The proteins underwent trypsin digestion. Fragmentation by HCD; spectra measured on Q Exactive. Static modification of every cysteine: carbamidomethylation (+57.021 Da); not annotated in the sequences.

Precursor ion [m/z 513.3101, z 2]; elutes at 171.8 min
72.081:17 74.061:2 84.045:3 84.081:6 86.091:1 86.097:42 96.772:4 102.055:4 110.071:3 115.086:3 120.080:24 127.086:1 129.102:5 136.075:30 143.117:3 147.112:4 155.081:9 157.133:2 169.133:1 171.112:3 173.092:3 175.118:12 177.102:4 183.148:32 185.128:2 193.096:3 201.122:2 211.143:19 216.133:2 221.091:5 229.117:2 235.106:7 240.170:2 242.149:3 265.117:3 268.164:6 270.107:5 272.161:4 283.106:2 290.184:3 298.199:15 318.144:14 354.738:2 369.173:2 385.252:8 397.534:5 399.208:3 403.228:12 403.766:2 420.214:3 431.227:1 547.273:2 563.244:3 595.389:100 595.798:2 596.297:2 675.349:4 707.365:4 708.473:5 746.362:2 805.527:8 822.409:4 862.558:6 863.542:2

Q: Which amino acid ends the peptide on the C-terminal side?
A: It is arginine (R).

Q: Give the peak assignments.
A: 595.389 y5+; 86.097 immonium L/I; 183.148 internal PL-CO; 136.075 immonium Y; 211.143 internal PL; 298.199 y5++; 318.144 b3+; 175.118 y1+; 155.081 internal GP; 385.252 y3+; 805.527 y7+; 268.164 internal GPL; 708.473 y6+; 221.091 b2+; 193.096 a2+; 354.738 y6++; 127.086 internal GP-CO; 431.227 b4+

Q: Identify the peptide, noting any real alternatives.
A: YGPLPLPLR (firm, 99%)

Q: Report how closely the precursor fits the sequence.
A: Referenced to the computed m/z of 513.3108, the error is -1.3 ppm.